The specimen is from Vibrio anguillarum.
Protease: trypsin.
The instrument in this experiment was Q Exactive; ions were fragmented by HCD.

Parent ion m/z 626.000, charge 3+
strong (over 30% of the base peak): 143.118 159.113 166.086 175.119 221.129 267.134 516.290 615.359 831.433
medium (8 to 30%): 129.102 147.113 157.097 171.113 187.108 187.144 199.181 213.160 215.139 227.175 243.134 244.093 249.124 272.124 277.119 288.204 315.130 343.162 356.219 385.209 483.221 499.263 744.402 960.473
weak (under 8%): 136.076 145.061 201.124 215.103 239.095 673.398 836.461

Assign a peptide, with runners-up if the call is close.
GIGDVLITFESEVNNIR
Confidence: 99%
Other contenders: nothing close

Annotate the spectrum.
[(143.12, "a2"), (175.12, "y1"), (615.36, "y5"), (831.43, "y7"), (516.29, "y4"), (171.11, "b2"), (272.12, "internal GDV"), (385.21, "internal IGDV"), (343.16, "b4"), (744.40, "y6"), (499.26, "y4-NH3"), (288.20, "y2"), (960.47, "y8")]

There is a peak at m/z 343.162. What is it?
The ion b4 gives the peak at m/z 343.162; it corresponds to the first 4 residues (GIGD), charge 1+.

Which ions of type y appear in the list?
y1, y2, y4, y5, y6, y7 and y8.